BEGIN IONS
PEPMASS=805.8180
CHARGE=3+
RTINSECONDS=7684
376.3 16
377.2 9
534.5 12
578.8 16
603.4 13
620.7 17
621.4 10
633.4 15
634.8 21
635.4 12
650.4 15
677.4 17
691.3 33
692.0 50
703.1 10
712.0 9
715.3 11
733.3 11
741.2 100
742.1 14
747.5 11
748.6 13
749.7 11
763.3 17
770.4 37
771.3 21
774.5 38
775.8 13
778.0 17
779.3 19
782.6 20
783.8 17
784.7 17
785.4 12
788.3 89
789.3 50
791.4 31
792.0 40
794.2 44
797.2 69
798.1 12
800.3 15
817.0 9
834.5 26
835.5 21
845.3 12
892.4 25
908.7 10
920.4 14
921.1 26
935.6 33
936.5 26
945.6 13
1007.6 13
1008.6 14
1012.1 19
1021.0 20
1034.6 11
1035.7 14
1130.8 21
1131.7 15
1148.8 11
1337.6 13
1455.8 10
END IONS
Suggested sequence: (tmt)-DLK(tmt)PENILVTSNGTVK(tmt) (confidence 99%)
PTMs: a TMT 6/10/11-plex tag on the N-terminus, a TMT 6/10/11-plex tag on K3 and a TMT 6/10/11-plex tag on K16; Elemental formula: C99[13C]12H190N23[15N]3O32; Error: -1.3 ppm; Intensity explained: 24%; Backbone bonds with an ion: 6 of 15; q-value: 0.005; From protein: Cyclin-dependent kinase 4 (Cdk4, P30285); Position in protein: 140-155
Peak labels:
y1	376.3
y4	633.4
y5	747.5
y6	834.5
y7	935.6
y8	1034.6
b9++	741.2
b10++	791.4
b12++	892.4
b15++	1021.0
b10-H2O++	782.6
b8++ or y15+++	691.3

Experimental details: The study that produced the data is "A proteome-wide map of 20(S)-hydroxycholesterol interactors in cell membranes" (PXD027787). Source organism: Mus musculus. Peptides were produced with trypsin as the protease. The fragments were produced by CID. Expect fragment mass errors of up to 0.5 m/z.